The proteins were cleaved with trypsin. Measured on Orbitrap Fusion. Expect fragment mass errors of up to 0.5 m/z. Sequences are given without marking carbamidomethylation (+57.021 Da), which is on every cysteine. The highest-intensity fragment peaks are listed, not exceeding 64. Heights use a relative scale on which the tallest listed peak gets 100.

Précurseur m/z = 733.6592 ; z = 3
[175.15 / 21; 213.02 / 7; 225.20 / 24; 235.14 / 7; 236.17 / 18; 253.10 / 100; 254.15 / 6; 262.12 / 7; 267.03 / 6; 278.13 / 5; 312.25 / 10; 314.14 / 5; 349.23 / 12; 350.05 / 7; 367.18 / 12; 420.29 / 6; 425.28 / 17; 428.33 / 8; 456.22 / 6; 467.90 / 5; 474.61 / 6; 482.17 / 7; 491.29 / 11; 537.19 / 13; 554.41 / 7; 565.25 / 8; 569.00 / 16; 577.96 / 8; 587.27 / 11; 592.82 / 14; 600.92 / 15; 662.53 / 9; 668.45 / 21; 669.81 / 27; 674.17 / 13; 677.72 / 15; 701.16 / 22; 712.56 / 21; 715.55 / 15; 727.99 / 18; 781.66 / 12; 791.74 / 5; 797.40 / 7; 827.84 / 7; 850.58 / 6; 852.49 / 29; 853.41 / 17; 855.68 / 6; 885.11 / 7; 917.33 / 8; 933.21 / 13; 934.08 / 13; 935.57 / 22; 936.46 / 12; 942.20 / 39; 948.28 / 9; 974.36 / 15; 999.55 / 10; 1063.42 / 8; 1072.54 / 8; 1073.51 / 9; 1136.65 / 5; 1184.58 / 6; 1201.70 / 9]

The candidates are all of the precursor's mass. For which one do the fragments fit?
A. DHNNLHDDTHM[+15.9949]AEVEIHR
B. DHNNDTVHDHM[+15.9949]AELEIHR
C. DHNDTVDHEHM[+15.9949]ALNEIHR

The answer is C. The b and y ion matches total 14 for A, 13 for B and 23 for C.

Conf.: near certain
What each peak is: b2 253.10 | y7 852.49 | a2 225.20 | b16-H2O++ 935.57 | y5 668.45 | y1 175.15 | prec-H2O+++ 727.99 | y7 isotope 853.41 | y3 425.28 | y9++ 569.00 | b10++ 600.92 | y16++ 974.36 | b11++ 674.17 | b3 367.18 | b3-H2O or b9-H2O+++ 349.23 | y2 312.25 | y8 999.55 | b5-H2O 565.25 | b8-NH3 or y15++ 917.33 | b9 1063.42 | y4 554.41 | b7 797.40 | b4 482.17 | b2-H2O 235.14 | y14-H2O++ 850.58 | y9 1136.65